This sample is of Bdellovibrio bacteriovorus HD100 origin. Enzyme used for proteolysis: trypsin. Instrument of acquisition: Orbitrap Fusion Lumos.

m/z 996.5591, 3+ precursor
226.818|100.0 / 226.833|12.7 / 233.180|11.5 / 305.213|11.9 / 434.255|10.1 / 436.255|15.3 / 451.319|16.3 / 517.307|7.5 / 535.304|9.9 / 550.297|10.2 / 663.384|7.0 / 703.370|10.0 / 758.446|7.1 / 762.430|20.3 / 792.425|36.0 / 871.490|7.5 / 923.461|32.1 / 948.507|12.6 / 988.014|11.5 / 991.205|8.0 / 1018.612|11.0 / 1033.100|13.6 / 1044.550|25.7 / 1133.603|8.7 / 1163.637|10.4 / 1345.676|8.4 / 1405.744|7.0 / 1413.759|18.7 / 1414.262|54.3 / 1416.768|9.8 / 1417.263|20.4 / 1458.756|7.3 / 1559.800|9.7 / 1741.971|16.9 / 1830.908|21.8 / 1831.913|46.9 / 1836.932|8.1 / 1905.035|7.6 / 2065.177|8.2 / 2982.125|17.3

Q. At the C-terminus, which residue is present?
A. It is lysine (K).

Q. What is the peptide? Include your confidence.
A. [+304.2071]-MNIEMPILPENLNRPEIVEK[+304.2071] [99%]

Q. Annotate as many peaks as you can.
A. b4 792.425; b5 923.461; y12 1741.971; y1 451.319; b1 436.255; y15++ 1033.100; cleaved tag 305.213; y6 1018.612; b2 550.297; b7 1133.603; y15 2065.177; y12++ 871.490; y10++ 758.446; b3 663.384
Probably co-isolated: [+304.2071]-ETLNWPMIGEQLTR, 2+, precursor 996.53. Ions: y4 517.307; b2 535.304; y6 703.370; b4 762.430; b5 948.507; y9 1044.550